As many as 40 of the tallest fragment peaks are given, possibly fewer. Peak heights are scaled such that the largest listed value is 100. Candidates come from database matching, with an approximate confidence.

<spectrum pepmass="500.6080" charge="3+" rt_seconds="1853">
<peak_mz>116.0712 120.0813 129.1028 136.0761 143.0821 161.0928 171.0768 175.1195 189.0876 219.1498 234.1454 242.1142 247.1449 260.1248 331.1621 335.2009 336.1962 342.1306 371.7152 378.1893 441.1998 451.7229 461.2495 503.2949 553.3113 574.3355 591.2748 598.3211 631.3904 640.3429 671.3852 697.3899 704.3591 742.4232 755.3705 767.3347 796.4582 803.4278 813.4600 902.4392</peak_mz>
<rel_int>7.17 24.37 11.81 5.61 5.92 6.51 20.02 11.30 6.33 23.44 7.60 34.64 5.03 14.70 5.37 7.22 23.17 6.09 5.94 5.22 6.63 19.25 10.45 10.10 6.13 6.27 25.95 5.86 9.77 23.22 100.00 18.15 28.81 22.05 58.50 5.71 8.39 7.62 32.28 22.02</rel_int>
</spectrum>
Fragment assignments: y2 234.1454, y5 591.2748, y6 704.3591, y7 803.4278, b2^2 129.1028, b5 598.3211, b6 697.3899, b7 796.4582, y3-18 331.1621, b9-18^2 503.2949
Suggested sequence: KKPEDVVINQDSK (confidence 99%)
Precursor mass error: +2.0 ppm; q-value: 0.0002; Protein's organism: Segatella baroniae; Neutral mass: 1498.802 Da; Order not fixed by the main ion series: P3-D5, N9-D11, S12-K13
Likely co-fragmented peptide: VFDSSYKR, charge 2, m/z 501.26; its peaks: y1 175.1195, b2 247.1449, y4 553.3113, y5 640.3429, y6 755.3705, y7 902.4392

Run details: The sample was taken from Segatella baroniae B14. The proteins underwent trypsin digestion. Acquisition: HCD on Q Exactive HF.